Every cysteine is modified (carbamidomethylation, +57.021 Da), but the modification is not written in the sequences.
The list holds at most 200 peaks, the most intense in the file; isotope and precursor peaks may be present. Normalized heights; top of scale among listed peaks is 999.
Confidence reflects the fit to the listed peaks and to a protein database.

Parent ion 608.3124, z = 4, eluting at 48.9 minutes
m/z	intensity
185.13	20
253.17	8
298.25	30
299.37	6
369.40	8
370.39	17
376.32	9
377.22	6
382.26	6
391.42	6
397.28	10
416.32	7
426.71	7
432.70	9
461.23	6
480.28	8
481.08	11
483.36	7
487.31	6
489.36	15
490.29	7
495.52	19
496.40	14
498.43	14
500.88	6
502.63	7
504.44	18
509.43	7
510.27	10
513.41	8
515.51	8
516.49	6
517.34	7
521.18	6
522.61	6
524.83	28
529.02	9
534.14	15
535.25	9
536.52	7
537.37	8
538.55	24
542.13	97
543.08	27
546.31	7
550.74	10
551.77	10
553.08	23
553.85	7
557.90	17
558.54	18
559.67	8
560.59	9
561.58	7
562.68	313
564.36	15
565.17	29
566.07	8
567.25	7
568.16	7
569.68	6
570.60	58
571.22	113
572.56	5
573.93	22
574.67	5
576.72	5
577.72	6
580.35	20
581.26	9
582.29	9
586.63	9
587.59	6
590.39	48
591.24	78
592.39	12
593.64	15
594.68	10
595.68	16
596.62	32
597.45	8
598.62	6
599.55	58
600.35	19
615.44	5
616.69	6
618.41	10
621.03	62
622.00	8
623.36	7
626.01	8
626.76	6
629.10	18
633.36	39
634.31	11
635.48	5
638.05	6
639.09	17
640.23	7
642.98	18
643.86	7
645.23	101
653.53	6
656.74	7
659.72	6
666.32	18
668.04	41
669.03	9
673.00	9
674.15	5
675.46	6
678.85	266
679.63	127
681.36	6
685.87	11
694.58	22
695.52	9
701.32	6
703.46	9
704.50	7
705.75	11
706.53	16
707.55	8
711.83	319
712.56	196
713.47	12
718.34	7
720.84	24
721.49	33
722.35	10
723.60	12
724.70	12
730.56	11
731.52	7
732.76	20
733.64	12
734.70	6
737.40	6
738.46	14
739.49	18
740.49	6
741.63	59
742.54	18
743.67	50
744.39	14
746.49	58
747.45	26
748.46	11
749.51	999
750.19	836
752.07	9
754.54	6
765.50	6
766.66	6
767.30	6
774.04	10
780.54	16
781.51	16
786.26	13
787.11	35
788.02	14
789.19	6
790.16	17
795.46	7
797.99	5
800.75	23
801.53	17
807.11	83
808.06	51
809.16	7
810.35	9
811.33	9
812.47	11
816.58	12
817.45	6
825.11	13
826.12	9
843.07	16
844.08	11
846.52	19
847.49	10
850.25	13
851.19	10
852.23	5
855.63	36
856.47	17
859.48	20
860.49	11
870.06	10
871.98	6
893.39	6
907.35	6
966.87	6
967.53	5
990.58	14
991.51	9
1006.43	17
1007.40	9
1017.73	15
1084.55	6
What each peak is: 298.25 (b3), 542.13 (y14+++), 562.68 (b15+++), 621.03 (y11++), 633.36 (y6), 634.31 (y6 M+1), 645.23 (y17+++), 678.85 (y12++ or y18+++), 711.83 (y19+++ or b13-H2O++), 720.84 (b13++), 746.49 (y7), 747.45 (y7 M+1), 749.51 (y20+++), 859.48 (y8), 860.49 (y8 M+1)
Assignment: AILVTGHDMHDLHMLLEQTAGK
Chance of being right: 99%
Not ruled out: none
Precursor error: +0.4 ppm | Explained intensity: 39% | Bonds covered: 9 of 21 | Neutral mass: 2429.220 Da

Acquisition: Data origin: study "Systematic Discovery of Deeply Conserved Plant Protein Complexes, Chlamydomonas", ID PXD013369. The material is from Chlamydomonas reinhardtii. The proteins had been digested by trypsin. MS2 fragmentation method: CID. MS2 resolution: low (0.5 m/z tolerance).